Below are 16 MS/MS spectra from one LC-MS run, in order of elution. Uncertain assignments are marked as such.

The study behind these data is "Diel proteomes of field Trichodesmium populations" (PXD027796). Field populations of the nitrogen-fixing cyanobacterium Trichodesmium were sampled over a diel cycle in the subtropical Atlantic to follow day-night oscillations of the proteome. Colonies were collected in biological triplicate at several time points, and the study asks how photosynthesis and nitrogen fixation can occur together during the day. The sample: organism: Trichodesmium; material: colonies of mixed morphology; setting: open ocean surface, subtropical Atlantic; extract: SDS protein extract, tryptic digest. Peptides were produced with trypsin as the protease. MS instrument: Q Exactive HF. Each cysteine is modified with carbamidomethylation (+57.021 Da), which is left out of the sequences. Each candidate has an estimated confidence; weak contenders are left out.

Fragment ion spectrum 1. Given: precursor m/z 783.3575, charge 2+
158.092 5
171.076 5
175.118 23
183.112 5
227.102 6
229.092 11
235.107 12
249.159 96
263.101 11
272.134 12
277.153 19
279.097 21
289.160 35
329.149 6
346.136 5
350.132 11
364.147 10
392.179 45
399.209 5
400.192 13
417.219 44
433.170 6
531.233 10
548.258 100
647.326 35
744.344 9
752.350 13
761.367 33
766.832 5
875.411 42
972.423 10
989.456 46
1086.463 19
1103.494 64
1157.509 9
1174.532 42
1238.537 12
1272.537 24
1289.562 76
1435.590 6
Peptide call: IYDANNNNVMQNR
Chance of being right: 0.99
Intensity explained: 90%
Identified fragments:
y_4 548.26
a_2 249.16
y_11 1289.56
y_9 1103.49
y_8 989.46
b_3 392.18
y_3 417.22
y_10 1174.53
y_7 875.41
y_5 647.33
y_2 289.16
y_6 761.37
y_11-NH3 1272.54
y_1 175.12
int. YD 279.10
b_2 277.15
y_9-NH3 1086.46
y_3-NH3 400.19
y_2-NH3 272.13
int. NN 229.09
int. YDA 350.13
y_8-NH3 972.42
y_4-NH3 531.23
y_10-NH3 1157.51
y_6-NH3 744.34
y_12-NH3 1435.59
y_3-H2O 399.21
y_1-NH3 158.09

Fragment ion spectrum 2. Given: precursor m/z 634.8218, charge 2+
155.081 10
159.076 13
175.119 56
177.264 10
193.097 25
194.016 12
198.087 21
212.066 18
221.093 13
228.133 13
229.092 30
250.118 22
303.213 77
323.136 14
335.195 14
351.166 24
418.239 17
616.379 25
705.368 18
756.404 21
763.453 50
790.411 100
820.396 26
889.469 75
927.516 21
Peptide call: NNNYFVVDKR
Chance of being right: 0.99
Intensity explained: 38%
Identified fragments:
y_2 303.21
y_1 175.12
y_6 763.45
b_2 229.09
y_5 616.38
b_2-NH3 212.07
y_3 418.24

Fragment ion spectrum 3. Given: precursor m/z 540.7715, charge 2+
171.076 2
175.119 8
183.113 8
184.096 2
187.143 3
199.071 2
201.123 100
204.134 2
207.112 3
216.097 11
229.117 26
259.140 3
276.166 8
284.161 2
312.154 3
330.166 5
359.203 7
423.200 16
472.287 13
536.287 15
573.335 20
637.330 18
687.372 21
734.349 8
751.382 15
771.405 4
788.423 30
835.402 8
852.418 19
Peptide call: DLTNTLM[Oxidation]TR
Chance of being right: 0.99
Intensity explained: 93%
Identified fragments:
a_2 201.12
y_7-CH4SO 788.42
b_2 229.12
y_6-CH4SO 687.37
y_5-CH4SO 573.34
y_7 852.42
y_5 637.33
y_3 423.20
y_6 751.38
y_4 536.29
y_4-CH4SO 472.29
int. TN 216.10
y_1 175.12
y_7-NH3 835.40
y_2 276.17
y_6-NH3 734.35
y_3-CH4SO 359.20
b_3 330.17
b_3-H2O 312.15
y_2-NH3 259.14

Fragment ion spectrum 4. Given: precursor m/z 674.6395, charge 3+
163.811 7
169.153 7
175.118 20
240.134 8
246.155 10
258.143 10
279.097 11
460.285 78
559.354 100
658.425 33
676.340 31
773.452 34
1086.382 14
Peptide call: YDPSGSGGPDDNSDVVTIAR
Chance of being right: 0.90
Intensity explained: 79%
Identified fragments:
y_5 559.35
y_4 460.29
y_7 773.45
y_6 658.43
y_1 175.12
b_2 279.10
y_2 246.16

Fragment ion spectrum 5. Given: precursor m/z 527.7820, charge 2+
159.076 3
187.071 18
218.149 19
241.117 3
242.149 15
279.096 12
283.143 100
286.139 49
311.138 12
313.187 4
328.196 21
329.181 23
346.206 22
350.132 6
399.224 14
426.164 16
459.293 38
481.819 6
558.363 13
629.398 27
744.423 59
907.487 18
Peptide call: FYDAVLQAK
Chance of being right: 0.99
Intensity explained: 98%
Identified fragments:
a_2 283.14
y_7 744.42
int. DAV 286.14
y_4 459.29
y_6 629.40
y_3-NH3 329.18
y_3 346.21
y_3-H2O 328.20
y_2 218.15
y_8 907.49
int. DA 187.07
b_3 426.16
int. LQ 242.15
int. DAVL 399.22
y_5 558.36
int. YD 279.10
b_2 311.14
int. YDA 350.13
int. LQA 313.19
int. DA-CO 159.08

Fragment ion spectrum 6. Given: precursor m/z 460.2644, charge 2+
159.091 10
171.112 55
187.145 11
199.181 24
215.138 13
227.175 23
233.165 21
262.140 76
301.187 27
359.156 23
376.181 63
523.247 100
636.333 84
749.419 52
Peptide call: AVILFNDK
Chance of being right: 0.99
Intensity explained: 86%
Identified fragments:
y_4 523.25
y_5 636.33
y_2 262.14
y_3 376.18
b_2 171.11
y_6 749.42
int. IL-CO 199.18
y_3-NH3 359.16
int. IL 227.18

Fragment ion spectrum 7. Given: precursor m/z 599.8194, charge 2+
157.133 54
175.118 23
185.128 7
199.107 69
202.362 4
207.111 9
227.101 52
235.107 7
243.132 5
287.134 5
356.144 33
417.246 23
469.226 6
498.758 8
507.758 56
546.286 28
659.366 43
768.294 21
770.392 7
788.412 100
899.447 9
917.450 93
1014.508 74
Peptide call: AIPEELEIER
Chance of being right: 0.99
Intensity explained: 93%
Identified fragments:
y_6 788.41
y_7 917.45
y_8 1014.51
int. PE-CO 199.11
y_8++ 507.76
a_2 157.13
int. PE 227.10
y_5 659.37
int. PEE 356.14
y_4 546.29
y_3 417.25
y_1 175.12
y_7-H2O 899.45
b_2 185.13
int. IPEE 469.23
int. EL 243.13
y_2-NH3 287.13

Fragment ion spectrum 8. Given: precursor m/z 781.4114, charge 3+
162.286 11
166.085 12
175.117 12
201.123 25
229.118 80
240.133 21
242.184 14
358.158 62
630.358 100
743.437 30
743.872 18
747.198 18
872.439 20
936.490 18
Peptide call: VEELKGSLNNEEEKIGADIVR
Chance of being right: 0.90
Intensity explained: 86%
Identified fragments:
y_6 630.36
b_2 229.12
b_3 358.16
y_7 743.44
a_2 201.12
y_16++ 872.44
y_13++ 743.87
y_17++ 936.49
int. LK 242.18
y_1 175.12

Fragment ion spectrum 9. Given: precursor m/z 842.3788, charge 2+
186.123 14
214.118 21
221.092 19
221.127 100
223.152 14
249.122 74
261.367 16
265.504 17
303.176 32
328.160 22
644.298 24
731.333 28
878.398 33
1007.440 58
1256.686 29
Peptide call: TFVDDVEFSPEDAGR
Chance of being right: 0.90
Intensity explained: 70%
Identified fragments:
a_2 221.13
b_2 249.12
y_9 1007.44
y_8 878.40
y_3 303.18
y_7 731.33
y_6 644.30

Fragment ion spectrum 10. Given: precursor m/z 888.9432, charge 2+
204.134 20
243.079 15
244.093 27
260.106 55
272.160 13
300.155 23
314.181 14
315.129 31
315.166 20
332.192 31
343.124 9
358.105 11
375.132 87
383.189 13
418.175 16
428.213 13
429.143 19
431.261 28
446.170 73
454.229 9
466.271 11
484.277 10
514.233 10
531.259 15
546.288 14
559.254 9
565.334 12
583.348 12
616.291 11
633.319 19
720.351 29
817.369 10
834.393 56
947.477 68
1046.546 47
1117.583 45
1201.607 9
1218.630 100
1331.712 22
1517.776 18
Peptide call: MQDAITAVINSSDVQGK
Chance of being right: 0.99
Intensity explained: 92%
Identified fragments:
y_12 1218.63
b_3 375.13
b_4 446.17
y_9 947.48
y_8 834.39
b_2 260.11
y_10 1046.55
y_11 1117.58
int. QDA 315.13
y_3 332.19
y_7 720.35
y_4 431.26
int. QD 244.09
int. DAI 300.16
y_13 1331.71
y_3-NH3 315.17
y_2 204.13
y_6 633.32
b_4-NH3 429.14
y_15 1517.78
a_4 418.18
a_5 531.26
b_2-NH3 243.08
y_5 546.29
y_3-H2O 314.18
int. QDAI 428.21
int. TAV 272.16
y_6-NH3 616.29
b_3-NH3 358.11
y_8-NH3 817.37
b_5 559.25
y_12-NH3 1201.61

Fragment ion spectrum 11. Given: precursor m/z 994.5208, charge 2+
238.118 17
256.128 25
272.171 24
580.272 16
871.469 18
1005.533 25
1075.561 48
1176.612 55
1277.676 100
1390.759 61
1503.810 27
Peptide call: DNPGTLLTTAIETSSSKPR
Chance of being right: 0.90
Intensity explained: 94%
Identified fragments:
y_12 1277.68
y_13 1390.76
y_11 1176.61
y_10 1075.56
y_14 1503.81
int. PGT 256.13
y_2 272.17
y_17-NH3++ 871.47
int. PGT-H2O 238.12
b_6-H2O 580.27

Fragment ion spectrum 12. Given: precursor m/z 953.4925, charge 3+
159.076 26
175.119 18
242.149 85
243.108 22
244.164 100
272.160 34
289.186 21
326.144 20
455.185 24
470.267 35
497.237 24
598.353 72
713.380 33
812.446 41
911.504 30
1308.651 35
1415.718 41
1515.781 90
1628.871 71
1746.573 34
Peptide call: SALQNAASIAGM[Oxidation]VLTTECIVVDKPEPK
Chance of being right: 0.90
Intensity explained: 78%
Identified fragments:
y_2 244.16
y_13 1515.78
int. LQ 242.15
y_5 598.35
y_14 1628.87
y_7 812.45
y_4 470.27
b_3 272.16
y_6 713.38
y_8 911.50
b_2 159.08
b_5-NH3 497.24
int. QN 243.11

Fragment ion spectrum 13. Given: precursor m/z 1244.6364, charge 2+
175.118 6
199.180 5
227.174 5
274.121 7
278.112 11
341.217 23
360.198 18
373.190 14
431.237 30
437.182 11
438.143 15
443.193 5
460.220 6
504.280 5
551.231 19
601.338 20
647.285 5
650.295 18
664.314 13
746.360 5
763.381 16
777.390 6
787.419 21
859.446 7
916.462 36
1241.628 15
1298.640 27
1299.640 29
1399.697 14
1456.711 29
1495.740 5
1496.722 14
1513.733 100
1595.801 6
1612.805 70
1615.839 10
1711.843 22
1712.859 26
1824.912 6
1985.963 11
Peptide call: LINYCLVVGGTGPLDEWGIAGQR
Chance of being right: 0.99
Intensity explained: 78%
Identified fragments:
y_15 1513.73
y_16 1612.81
y_8 916.46
y_4 431.24
y_14 1456.71
y_12 M+1 1299.64
y_12 1298.64
b_3 341.22
y_7 787.42
y_6 601.34
y_3 360.20
int. NYC 438.14
y_11 1241.63
y_15-NH3 1496.72
y_13 1399.70
int. CLV 373.19
b_5 664.31
int. NY 278.11
int. YCL 437.18
int. CL 274.12
y_1 175.12
b_6 777.39
a_2 199.18
b_4 504.28
y_15-H2O 1495.74
b_5-NH3 647.29
b_2 227.17

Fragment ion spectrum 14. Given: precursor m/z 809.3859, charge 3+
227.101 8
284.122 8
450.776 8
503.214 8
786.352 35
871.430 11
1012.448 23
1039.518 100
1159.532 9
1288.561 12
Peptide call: HLGWEYPEFEVPPDALSHFR
Chance of being right: 0.90
Intensity explained: 87%
Identified fragments:
y_9 1039.52
b_6 786.35
b_8 1012.45
b_10 1288.56
int. PEFE 503.21
int. PE 227.10
int. PDA 284.12

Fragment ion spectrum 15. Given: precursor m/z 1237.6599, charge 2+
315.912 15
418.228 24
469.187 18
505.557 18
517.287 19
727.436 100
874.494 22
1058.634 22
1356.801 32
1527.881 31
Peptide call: EIEDAYNLGINAIALFPLVAEAK
Chance of being right: 0.60
Alternative assignments: another sequence or form (confidence 0.40)
Identified fragments:
y_7 727.44
y_13 1356.80
y_4 418.23
y_8 874.49
y_10 1058.63
b_4-H2O 469.19

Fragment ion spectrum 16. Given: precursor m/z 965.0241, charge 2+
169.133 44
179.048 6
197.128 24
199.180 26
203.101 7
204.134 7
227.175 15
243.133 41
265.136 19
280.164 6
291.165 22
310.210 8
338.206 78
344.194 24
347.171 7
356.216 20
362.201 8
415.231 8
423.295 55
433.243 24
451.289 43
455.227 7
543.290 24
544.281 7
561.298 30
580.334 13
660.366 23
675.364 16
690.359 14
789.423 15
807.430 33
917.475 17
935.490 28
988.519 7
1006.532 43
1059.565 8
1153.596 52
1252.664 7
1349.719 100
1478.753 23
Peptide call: [Gln->pyro-Glu]-QILIEPVFAQFVQAASGK
Chance of being right: 0.99
Intensity explained: 89%
Identified fragments:
y_13 1349.72
b_3 338.21
a_4 423.30
y_11 1153.60
b_4 451.29
y_10 1006.53
int. IE 243.13
y_8 807.43
y_6 561.30
y_9 935.49
int. IL-CO 199.18
a_2 197.13
y_4-H2O 344.19
y_5 433.24
y_6-H2O 543.29
y_14 1478.75
y_7 660.37
y_3 291.17
int. LIE 356.22
y_9-H2O 917.48
y_13++ 675.36
int. IL 227.18
y_8-H2O 789.42
int. PVFAQF 690.36
b_5 580.33
y_4 362.20
y_5-H2O 415.23
a_3 310.21
int. FAQ 347.17
y_10-H2O 988.52
y_12 1252.66
y_2 204.13